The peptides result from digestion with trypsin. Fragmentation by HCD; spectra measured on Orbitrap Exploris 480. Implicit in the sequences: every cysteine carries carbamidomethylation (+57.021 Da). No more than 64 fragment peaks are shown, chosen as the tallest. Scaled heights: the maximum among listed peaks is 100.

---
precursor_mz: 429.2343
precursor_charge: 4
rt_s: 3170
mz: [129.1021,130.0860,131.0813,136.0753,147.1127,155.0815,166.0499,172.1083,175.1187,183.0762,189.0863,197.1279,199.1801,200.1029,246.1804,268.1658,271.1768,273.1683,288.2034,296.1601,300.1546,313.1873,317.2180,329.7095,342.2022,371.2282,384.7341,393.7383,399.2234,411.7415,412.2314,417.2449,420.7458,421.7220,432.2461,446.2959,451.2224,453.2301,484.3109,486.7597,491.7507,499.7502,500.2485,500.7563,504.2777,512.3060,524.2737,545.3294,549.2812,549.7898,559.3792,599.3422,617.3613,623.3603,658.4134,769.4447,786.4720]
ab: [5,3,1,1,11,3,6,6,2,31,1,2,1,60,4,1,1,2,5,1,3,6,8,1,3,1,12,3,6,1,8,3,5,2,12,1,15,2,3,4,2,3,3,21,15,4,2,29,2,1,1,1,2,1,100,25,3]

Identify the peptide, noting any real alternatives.
1) ASKDERVDVPLSELR, probability 99%

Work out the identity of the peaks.
175.1187 (y_1), 288.2034 (y_2), 417.2449 (y_3), 504.2777 (y_4), 617.3613 (y_5), 451.2224 (b_8^2+), 500.7563 (b_9^2+), 549.2812 (b_10^2+), 271.1768 (y_2-NH3), 491.7507 (b_9-H2O^2+), 131.0813 (a_2)
Apparently also in the isolation window: AQLLDAVK, charge 2, m/z 429.26; its peaks: 147.1127 (y_1), 200.1029 (b_2), 246.1804 (y_2), 313.1873 (b_3), 317.2180 (y_3), 432.2461 (y_4), 545.3294 (y_5), 658.4134 (y_6), 786.4720 (y_7)